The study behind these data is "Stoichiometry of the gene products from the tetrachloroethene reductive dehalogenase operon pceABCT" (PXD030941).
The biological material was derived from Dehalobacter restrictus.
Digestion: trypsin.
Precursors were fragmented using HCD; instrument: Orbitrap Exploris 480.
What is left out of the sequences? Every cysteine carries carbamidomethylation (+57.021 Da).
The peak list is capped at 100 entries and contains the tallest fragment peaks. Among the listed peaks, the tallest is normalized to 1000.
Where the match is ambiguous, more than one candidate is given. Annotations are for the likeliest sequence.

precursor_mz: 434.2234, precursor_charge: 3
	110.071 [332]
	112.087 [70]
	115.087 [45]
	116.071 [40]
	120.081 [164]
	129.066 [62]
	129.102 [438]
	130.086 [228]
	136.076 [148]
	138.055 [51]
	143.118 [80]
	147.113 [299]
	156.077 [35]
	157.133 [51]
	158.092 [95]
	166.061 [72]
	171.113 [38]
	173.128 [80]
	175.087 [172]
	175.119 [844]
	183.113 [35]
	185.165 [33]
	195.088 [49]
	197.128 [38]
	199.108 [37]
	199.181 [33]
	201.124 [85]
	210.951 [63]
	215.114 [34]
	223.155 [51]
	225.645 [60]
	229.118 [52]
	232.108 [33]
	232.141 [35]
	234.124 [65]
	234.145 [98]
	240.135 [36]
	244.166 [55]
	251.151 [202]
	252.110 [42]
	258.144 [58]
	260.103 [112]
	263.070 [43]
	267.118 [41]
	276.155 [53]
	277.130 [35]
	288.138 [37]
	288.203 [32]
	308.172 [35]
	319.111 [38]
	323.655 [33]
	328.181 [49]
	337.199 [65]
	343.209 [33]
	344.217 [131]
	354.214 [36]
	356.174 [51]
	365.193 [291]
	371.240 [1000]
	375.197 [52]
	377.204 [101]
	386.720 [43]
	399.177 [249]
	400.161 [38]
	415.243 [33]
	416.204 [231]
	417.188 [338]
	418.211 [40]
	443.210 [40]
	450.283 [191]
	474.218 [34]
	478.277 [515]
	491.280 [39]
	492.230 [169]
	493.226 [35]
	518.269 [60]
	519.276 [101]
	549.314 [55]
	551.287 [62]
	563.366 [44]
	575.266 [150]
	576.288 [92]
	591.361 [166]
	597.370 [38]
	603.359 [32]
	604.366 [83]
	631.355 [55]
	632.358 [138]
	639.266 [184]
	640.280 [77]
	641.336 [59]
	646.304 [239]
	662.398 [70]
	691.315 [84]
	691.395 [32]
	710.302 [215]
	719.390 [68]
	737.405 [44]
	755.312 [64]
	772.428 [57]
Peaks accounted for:
ion	m/z
b5	478.277
y1-H2O	129.102
imm H	110.071
y1	147.113
b4	365.193
y6-CH4SO	646.304
y1-NH3	130.086
y6	710.302
b2	251.151
a5	450.283
y5	639.266
y4	492.230
b6	591.361
y5-CH4SO	575.266
y3	377.204
b7	662.398
a4	337.199
y2-H2O	258.144
y2	276.155
a2	223.155
a6	563.366
HGG internal	252.110
b3	308.172
y4-H2O	474.218
Top hit: IHGGILAM(ox)DTEK
Assignment confidence: 99%
PTMs: oxidation on M8 | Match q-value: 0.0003 | Species: Dehalobacter restrictus | Observed mass: 1299.648 Da | Residues the ladder does not order: I1-H2